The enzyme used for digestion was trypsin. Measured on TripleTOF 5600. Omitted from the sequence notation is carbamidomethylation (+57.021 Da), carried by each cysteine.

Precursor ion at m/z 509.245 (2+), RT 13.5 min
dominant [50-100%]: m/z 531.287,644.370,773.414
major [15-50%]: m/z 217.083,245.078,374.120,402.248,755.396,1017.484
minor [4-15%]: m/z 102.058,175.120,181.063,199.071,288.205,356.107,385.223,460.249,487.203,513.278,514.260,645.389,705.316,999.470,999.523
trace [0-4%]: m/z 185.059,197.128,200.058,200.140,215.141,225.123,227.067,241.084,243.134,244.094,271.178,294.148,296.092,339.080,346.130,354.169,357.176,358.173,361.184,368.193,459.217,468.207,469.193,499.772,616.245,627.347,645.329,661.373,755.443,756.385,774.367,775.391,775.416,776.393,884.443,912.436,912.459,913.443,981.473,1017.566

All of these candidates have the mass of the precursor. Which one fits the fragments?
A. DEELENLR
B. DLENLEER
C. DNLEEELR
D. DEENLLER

A fits best.

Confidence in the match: secure
Fragment annotation:
m/z 773.414: y6
m/z 644.370: y5
m/z 531.287: y4
m/z 217.083: a2
m/z 245.078: b2
m/z 402.248: y3
m/z 374.120: b3
m/z 1017.484: precursor
m/z 755.396: y6-H2O
m/z 288.205: y2
m/z 175.120: y1
m/z 487.203: b4
m/z 513.278: y4-H2O
m/z 514.260: y4-NH3
m/z 356.107: b3-H2O
m/z 385.223: y3-NH3
m/z 225.123: internal EL-H2O
m/z 215.141: internal EL-CO
m/z 616.245: b5
m/z 271.178: y2-NH3
m/z 627.347: y5-NH3
m/z 756.385: y6-NH3
m/z 243.134: internal EL
m/z 357.176: internal LEN
m/z 244.094: internal EN
m/z 884.443: y7-H2O
m/z 346.130: a3
m/z 227.067: b2-H2O
m/z 469.193: b4-H2O